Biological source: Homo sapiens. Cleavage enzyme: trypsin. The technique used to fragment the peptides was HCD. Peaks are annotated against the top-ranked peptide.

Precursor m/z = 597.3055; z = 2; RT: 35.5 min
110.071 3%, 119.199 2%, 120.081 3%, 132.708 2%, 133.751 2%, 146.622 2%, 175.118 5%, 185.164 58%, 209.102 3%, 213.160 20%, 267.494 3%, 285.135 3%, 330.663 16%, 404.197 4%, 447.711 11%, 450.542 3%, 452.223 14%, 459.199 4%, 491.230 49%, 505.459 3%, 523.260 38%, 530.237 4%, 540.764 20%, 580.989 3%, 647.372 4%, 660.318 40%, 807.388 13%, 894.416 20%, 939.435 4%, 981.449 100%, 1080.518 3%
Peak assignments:
ion	m/z
immonium H	110.071
immonium F	120.081
y1	175.118
a2	185.164
HA internal	209.102
b2	213.160
FH internal	285.135
y5^2+	330.663
y6^2+	404.197
y7^2+	447.711
y3	452.223
SSFH internal	459.199
y8^2+	491.230
y4	523.260
y9^2+	540.764
y5	660.318
y6	807.388
y7	894.416
y8	981.449
y9	1080.518
Plausible peptides:
1. LVSSFHAYNR, 99%
Modified residues: none | Calculated mass: 1192.5989 Da | Matched intensity: 93% | Source protein: Rho GTPase-activating protein SYDE1 (SYDE1, Q6ZW31) | Measured neutral mass: 1192.596 Da | Order not shown by the fragments: Y8-N9